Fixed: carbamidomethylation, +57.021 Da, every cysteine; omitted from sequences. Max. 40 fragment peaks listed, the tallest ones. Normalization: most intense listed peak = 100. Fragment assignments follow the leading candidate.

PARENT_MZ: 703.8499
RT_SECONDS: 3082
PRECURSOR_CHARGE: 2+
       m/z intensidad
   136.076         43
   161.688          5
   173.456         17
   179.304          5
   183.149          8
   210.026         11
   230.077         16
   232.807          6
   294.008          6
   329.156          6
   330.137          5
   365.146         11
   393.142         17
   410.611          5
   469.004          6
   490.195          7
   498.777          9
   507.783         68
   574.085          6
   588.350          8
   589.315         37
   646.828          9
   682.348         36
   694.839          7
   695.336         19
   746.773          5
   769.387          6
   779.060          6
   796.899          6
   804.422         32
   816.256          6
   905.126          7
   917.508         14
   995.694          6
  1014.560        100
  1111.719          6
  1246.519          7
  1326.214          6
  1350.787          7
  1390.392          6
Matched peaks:
mz,ion
588.35,y5
804.42,y7
917.51,y8
1014.56,y9
507.78,y9++
589.32,y10++
646.83,y11++
230.08,b2
393.14,b3
490.20,b4
498.78,y9-H2O++
365.15,a3
694.84,parent-H2O++
695.34,parent-NH3++
136.08,Y immonium
Leading candidate: (carb)-ADYPISEGIRDK - 0.80

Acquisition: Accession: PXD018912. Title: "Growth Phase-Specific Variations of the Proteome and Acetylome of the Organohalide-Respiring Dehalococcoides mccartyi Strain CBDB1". Taxonomy: Dehalococcoides mccartyi CBDB1. Sample details: strain: CBDB1; material: cells; medium: carbonate-buffered synthetic medium with acetate, hydrogen and 1,2,3-trichlorobenzene. Protease: trypsin.